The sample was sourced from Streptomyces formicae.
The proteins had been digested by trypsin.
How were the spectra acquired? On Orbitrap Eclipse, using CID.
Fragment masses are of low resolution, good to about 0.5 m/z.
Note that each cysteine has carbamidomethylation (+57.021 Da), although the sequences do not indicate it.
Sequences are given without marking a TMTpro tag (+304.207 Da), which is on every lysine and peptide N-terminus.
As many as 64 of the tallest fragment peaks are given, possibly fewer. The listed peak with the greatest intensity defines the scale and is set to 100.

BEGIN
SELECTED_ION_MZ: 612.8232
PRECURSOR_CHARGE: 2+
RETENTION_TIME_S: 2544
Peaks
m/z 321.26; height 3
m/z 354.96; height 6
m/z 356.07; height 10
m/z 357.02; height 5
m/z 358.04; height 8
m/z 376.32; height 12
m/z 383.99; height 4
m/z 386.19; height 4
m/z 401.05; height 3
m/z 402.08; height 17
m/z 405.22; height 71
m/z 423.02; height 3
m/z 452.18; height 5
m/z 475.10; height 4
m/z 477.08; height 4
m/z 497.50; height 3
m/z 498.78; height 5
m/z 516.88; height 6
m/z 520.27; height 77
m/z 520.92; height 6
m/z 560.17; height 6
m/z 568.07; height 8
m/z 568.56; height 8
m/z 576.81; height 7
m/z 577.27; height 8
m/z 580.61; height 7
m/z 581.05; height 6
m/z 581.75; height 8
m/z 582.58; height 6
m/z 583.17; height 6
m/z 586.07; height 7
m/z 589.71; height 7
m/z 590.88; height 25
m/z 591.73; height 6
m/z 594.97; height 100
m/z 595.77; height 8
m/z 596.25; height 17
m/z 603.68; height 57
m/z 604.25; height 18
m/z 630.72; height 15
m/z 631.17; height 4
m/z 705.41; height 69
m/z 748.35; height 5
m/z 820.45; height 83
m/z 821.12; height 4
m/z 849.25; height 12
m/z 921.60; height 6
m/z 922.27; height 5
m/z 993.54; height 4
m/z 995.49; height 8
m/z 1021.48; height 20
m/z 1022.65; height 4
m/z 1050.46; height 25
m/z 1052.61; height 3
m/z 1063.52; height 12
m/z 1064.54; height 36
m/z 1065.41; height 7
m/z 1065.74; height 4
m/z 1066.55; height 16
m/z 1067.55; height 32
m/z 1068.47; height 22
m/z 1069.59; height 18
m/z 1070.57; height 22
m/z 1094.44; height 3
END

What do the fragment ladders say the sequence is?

Taking the precursor at m/z 612.8232 with its charge of 2+, we get a neutral mass of 1223.632 Da.

y ladder from the C-terminus, baseline water + proton = 19.018:
y 405.22: +386.20 = residues not identified by this step
y 520.27: +115.05 = D
y 748.35: +228.08 = perhaps D + L/I, or E + V, or M + P, or N + N (order unknown)
Beyond the last y ion, up to the whole peptide (MH+): 476.29 = perhaps A + T, or D + G, after taking off the terminal +304.21 (order unknown)

b ions in order from the N-terminus, measured from a proton (1.007):
b1 376.32: +375.31 = A with the terminal +304.21
b 705.41: +329.09 = residues not identified by this step
b 820.45: +115.04 = D
b 921.60: +101.15 = T
b 1050.46: +128.86 = E
Taking water and the last b ion from MH+ leaves 156.17 = R

Joining the ladders at b 376.32 and y 748.35: 100.98 = T

That gives AT[228.08 Da]DTER; these steps do not settle the rest.

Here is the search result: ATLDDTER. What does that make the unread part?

LD weighs 228.111, for the gap of 228.08.
The whole peptide comes to 1223.632 Da, against 1223.632 measured.

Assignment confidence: high, 99%
Fragment ions: 376.32 b1, 405.22 y3, 520.27 y4, 603.68 precursor-H2O++, 705.41 b4, 748.35 y6, 820.45 b5, 921.60 b6, 1050.46 b7